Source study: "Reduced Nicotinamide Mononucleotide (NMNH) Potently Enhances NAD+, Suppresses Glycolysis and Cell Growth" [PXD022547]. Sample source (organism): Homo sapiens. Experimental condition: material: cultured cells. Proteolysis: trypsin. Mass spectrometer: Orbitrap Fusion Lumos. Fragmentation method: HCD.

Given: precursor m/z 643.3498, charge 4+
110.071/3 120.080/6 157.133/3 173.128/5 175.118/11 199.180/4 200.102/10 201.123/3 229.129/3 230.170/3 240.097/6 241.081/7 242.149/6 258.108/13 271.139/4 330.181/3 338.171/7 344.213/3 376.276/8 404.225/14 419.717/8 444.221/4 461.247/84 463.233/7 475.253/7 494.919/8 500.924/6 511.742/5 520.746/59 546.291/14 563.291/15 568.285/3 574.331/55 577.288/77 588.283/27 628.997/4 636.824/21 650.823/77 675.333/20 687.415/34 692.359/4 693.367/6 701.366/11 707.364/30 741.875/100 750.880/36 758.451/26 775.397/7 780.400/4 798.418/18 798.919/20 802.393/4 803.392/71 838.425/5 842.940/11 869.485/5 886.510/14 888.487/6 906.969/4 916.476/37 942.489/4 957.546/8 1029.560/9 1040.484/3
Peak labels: 110.071 -> immonium H, 120.080 -> immonium F, 173.128 -> internal-IS-CO, 175.118 -> y1, 200.102 -> internal-AQ, 201.123 -> internal-IS, 229.129 -> y2-NH3, 230.170 -> tag ion, 271.139 -> internal-AQA, 330.181 -> y3-NH3, 344.213 -> y7^2, 404.225 -> y4, 419.717 -> b6^2, 444.221 -> y5-NH3, 461.247 -> y5, 463.233 -> b7^2, 511.742 -> b8-H2O^2, 520.746 -> b8^2, 568.285 -> b9-H2O^2, 574.331 -> y6, 577.288 -> b9^2, 588.283 -> b4, 650.823 -> b10^2, 687.415 -> y7, 701.366 -> b5, 707.364 -> b11^2, 741.875 -> b12-H2O^2, 750.880 -> b12^2, 758.451 -> y8, 798.418 -> b13-H2O^2, 798.919 -> b13-H2O^2 13C, 838.425 -> b6, 842.940 -> b14^2, 869.485 -> y9-NH3, 886.510 -> y9, 906.969 -> b15^2, 942.489 -> b16^2, 957.546 -> y10, 1040.484 -> b8
Rank 1: [TMT6plex]-DGADIHSDLFISIAQALLGGTAR (secure, 99%)
Formula: C110[13C]4H185N30[15N]O36 | Theoretical neutral mass: 2569.3703 Da | Bonds covered: 17 of 22 | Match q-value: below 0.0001 | Source protein: DnaJ homolog subfamily A member 3, mitochondrial (DNAJA3, Q96EY1) | Species: Homo sapiens | Neutral mass: 2569.370 Da | Order taken from the database: D1-D4, G20-A22